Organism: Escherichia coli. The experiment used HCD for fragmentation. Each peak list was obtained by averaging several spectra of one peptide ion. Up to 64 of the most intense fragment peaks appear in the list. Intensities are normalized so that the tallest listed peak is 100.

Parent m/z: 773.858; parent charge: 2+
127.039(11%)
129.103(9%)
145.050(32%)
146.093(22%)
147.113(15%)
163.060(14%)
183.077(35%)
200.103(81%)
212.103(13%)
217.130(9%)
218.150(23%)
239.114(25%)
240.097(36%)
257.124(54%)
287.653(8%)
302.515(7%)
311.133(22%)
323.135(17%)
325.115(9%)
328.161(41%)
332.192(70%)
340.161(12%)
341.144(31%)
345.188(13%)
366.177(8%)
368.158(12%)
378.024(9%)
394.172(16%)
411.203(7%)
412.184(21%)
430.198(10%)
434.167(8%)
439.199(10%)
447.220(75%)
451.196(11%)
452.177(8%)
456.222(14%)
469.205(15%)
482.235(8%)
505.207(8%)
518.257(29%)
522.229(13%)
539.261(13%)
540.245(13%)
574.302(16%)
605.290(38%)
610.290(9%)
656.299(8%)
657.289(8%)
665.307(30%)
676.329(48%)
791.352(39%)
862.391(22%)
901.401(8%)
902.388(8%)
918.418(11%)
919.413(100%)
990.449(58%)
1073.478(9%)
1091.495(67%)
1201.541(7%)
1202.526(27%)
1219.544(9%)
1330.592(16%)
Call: AQQQTAGADASAN(+0.98)NAK
How sure: high
Alternative assignments: AQQQTAGADASANN(+0.98)AK - very low
Too few site-determining ions to place the modification firmly.
Mods: deamidation on N13; Elemental formula: C60H99N21O27; Calculated monoisotopic mass: 1545.7019 Da; Share of listed intensity explained: 69%; Cleavages seen: 14 of 15; Order taken from the database: A1-Q2
Fragment annotation (best match):
127.039(11%) (none)
129.103(9%) (y1-H2O)
145.050(32%) (none)
146.093(22%) (none)
147.113(15%) (y1)
163.060(14%) (none)
183.077(35%) (b2-NH3)
200.103(81%) (b2)
212.103(13%) (none)
217.130(9%) (none)
218.150(23%) (y2)
239.114(25%) (none)
240.097(36%) (none)
257.124(54%) (internal-QQ)
287.653(8%) (none)
302.515(7%) (none)
311.133(22%) (b3-NH3)
323.135(17%) (none)
325.115(9%) (none)
328.161(41%) (b3)
332.192(70%) (y3)
340.161(12%) (none)
341.144(31%) (none)
345.188(13%) (none)
366.177(8%) (none)
368.158(12%) (none)
378.024(9%) (none)
394.172(16%) (none)
411.203(7%) (none)
412.184(21%) (none)
430.198(10%) (y4-NH3)
434.167(8%) (none)
439.199(10%) (b4-NH3)
447.220(75%) (y4)
451.196(11%) (none)
452.177(8%) (none)
456.222(14%) (b4)
469.205(15%) (none)
482.235(8%) (none)
505.207(8%) (none)
518.257(29%) (y5)
522.229(13%) (none)
539.261(13%) (b5-H2O)
540.245(13%) (b5-NH3)
574.302(16%) (none)
605.290(38%) (y6)
610.290(9%) (none)
656.299(8%) (none)
657.289(8%) (none)
665.307(30%) (y14-H2O²⁺)
676.329(48%) (y7)
791.352(39%) (y8)
862.391(22%) (y9)
901.401(8%) (y10-H2O)
902.388(8%) (y10-NH3)
918.418(11%) (none)
919.413(100%) (y10)
990.449(58%) (y11)
1073.478(9%) (y12-H2O)
1091.495(67%) (y12)
1201.541(7%) (y13-H2O)
1202.526(27%) (y13-NH3)
1219.544(9%) (y13)
1330.592(16%) (y14-NH3)